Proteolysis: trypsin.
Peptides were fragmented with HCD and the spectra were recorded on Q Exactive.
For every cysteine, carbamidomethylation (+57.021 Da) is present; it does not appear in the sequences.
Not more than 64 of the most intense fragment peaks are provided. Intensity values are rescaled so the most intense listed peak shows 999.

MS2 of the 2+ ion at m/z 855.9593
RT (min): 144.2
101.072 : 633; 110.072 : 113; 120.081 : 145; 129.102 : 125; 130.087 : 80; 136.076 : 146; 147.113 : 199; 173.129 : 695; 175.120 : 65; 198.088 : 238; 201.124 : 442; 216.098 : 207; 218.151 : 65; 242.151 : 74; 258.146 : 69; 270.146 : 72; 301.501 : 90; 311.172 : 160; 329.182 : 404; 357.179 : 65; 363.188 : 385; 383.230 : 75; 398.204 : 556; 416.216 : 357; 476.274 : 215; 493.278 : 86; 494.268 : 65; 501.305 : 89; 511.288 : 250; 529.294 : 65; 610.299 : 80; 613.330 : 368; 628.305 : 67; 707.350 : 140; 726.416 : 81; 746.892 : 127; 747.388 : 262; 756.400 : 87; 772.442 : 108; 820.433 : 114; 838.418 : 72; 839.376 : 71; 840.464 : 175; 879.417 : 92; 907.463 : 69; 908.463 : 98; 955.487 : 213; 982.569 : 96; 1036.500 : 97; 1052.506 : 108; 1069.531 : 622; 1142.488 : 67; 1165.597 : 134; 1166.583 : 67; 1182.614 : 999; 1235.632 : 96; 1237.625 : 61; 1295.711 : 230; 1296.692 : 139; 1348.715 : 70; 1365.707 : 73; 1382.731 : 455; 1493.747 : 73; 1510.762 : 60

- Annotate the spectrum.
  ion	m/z
imm. Q	101.07
imm. H	110.07
y1-18	129.10
y1-17	130.09
y1	147.11
a2	173.13
int QS-18	198.09
b2	201.12
int QS	216.10
int LQ	242.15
y2-18	258.15
b3-18	311.17
b3	329.18
y3	363.19
b4-18	398.20
b4	416.22
y4	476.27
a5	501.31
b5-18	511.29
b5	529.29
y5	613.33
y6	726.42
y13-18^2+	746.89
y13-17^2+	747.39
y7	840.46
y8	955.49
y9-17	1052.51
y9	1069.53
y10-17	1165.60
y10	1182.61
b11	1235.63
y11	1295.71
b12	1348.72
y12-17	1365.71
y12	1382.73
y13-17	1493.75

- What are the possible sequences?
  SLQSILNDNLHLSEK
Probability correct: 90%

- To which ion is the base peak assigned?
  m/z 1182.614 is due to y10, that is, the last 10 residues (LNDNLHLSEK), charge 1+.

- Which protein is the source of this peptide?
  VRK serine/threonine kinase 3 (VRK3, A0A8V0Z9B7, Gallus gallus), residues 245 to 259.

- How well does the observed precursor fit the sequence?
  Theoretical m/z 855.9547; mass error +5.4 ppm.

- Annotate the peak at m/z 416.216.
  That peak, m/z 416.216, is b4: the first 4 residues (SLQS), charge 1+.